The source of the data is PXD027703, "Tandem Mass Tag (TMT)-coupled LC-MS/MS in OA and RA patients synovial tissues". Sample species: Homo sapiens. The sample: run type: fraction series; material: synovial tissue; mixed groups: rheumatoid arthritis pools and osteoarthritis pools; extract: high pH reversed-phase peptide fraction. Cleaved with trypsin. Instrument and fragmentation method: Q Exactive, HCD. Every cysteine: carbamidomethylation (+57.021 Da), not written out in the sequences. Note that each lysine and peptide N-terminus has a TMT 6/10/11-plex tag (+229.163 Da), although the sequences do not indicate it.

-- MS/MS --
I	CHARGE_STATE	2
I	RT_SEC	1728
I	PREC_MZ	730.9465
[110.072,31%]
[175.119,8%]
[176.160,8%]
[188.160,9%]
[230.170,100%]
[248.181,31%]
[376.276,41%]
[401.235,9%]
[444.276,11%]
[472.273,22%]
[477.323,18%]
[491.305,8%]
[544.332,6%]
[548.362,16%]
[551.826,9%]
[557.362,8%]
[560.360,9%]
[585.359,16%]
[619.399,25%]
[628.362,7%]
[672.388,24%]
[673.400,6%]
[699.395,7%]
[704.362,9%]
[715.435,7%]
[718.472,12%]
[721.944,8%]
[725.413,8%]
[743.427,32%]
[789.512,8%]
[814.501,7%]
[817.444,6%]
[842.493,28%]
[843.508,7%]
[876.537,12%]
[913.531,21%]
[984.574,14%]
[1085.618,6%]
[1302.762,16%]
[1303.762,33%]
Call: GGGALSAVAATK
ID confidence: confident
Modified residues: only the fixed ones
Chemical formula: C58[13C]8H115N15[15N]2O19
Theoretical neutral mass: 1459.8764 Da
Matched intensity: 68%
Cleavages seen: 9 of 11
From protein: Signal recognition particle subunit SRP54 (SRP54, P61011)
Measured neutral mass: 1459.878 Da
Annotation: 230.17 whole tag, 376.28 y1, 401.24 b3, 444.28 a4, 472.27 b4, 477.32 y2, 548.36 y3, 557.36 a5, 585.36 b5, 619.40 y4, 672.39 b6, 715.44 a7, 718.47 y5, 721.94 precursor-H2O 2+, 725.41 b7-H2O, 743.43 b7, 789.51 y6, 814.50 a8, 842.49 b8, 876.54 y7, 913.53 b9, 984.57 b10, 1085.62 b11